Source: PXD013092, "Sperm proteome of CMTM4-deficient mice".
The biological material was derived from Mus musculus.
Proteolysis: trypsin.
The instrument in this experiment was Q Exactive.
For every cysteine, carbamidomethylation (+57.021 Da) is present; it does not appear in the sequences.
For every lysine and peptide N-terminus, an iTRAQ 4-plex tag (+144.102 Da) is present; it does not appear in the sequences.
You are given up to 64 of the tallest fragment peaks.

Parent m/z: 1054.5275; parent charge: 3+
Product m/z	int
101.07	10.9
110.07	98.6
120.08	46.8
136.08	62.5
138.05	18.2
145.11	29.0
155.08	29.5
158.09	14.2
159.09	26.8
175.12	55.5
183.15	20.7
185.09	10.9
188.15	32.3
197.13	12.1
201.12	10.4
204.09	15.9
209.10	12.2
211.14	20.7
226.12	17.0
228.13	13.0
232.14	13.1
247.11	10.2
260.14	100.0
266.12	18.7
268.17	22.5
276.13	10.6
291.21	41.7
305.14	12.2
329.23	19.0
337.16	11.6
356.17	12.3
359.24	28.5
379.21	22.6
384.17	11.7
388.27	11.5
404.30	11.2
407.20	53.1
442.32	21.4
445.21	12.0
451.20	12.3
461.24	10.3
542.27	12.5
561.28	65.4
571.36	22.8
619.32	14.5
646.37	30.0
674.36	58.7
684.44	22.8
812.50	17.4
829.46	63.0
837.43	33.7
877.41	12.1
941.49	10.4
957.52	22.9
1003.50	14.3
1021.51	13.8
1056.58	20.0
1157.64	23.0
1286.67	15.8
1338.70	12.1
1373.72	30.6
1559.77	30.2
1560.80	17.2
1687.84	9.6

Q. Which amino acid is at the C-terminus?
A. R, that is, arginine.

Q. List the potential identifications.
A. DFPGIYTTINAHQWSETVQPIMEALR
Match confidence: almost certain, 99%

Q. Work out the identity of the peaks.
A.
| m/z | ion |
|---|---|
| 101.07 | imm(Q) |
| 110.07 | imm(H) |
| 120.08 | imm(F) |
| 136.08 | imm(Y) |
| 145.11 | tag ion |
| 155.08 | internal PG |
| 158.09 | y1-NH3 |
| 159.09 | imm(W) |
| 175.12 | y1 |
| 183.15 | internal PI-CO |
| 201.12 | internal TV |
| 209.10 | internal AH |
| 211.14 | internal PI |
| 226.12 | internal QP |
| 228.13 | internal IN |
| 232.14 | a1 |
| 260.14 | b1 |
| 266.12 | internal HQ |
| 268.17 | internal PGI |
| 337.16 | internal AHQ |
| 359.24 | y3 |
| 379.21 | a2 |
| 407.20 | b2 |
| 445.21 | internal IMEA |
| 451.20 | internal NAHQ |
| 542.27 | internal PIMEA |
| 561.28 | b4 |
| 619.32 | y5 |
| 646.37 | a5 |
| 674.36 | b5 |
| 829.46 | y7 |
| 837.43 | b6 |
| 957.52 | y8 |
| 1021.51 | b8-H2O |
| 1056.58 | y9 |
| 1157.64 | y10 |
| 1286.67 | y11 |
| 1373.72 | y12 |
| 1687.84 | y14 |